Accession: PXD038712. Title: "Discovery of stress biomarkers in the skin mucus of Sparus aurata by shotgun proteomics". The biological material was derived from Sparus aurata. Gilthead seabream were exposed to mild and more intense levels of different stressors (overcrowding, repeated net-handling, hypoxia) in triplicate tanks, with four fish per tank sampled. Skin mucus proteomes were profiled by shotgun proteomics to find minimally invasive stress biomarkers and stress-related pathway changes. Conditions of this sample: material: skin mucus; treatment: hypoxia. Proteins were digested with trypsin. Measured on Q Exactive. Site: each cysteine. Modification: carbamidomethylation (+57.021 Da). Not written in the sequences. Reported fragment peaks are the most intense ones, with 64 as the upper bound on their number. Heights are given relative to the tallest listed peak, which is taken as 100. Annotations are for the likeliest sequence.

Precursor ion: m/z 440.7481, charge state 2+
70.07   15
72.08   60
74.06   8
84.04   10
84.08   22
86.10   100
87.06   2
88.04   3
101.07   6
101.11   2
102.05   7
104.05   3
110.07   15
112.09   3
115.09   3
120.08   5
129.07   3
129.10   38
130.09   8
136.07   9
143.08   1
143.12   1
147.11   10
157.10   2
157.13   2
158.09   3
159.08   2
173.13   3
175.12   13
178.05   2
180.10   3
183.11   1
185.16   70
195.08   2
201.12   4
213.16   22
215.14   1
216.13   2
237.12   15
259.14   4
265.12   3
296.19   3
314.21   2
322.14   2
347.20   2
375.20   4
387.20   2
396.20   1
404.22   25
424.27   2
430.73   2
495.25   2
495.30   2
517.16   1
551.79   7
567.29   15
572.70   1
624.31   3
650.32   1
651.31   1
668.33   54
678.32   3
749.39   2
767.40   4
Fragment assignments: y1 +R (175.12) | y3 +AT (347.20) | y4 +G (404.22) | y5 +Y (567.29) | y6 +T (668.33) | y7 +V (767.40) | b2 +LV (213.16) | b3 +T (314.21) | y1-NH3 (158.09) | y2-NH3 (259.14) | y4-NH3 (387.20) | y6-H2O (650.32) | y6-NH3 (651.31) | y7-H2O (749.39) | y7-H2O++ (375.20) | b3-H2O (296.19) | a2 (185.16) | int(GA-CO) (101.07) | int(GA) (129.07) | int(VT-CO) (173.13) | int(VT-H2O) (183.11) | int(VT) (201.12) | int(TY-CO) (237.12) | int(TY) (265.12) | int(TYG) (322.14) | immonium V (72.08) | immonium T (74.06) | immonium L/I (86.10) | immonium R-NH3 (112.09) | immonium Y (136.07)
Peptide call: LVTYGATR
Estimated confidence: secure, 99%
Modified residues: none | Chemical formula: C39H65N11O12 | Error: +0.3 ppm | Share of listed intensity explained: 71% | Backbone bonds with an ion: 6 of 7 | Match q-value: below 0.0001 | Protein match: Propionyl-CoA carboxylase alpha chain, mitochondrial (PCCA, A0A671W3Z5) | Protein positions: 448-455 | Organism: Sparus aurata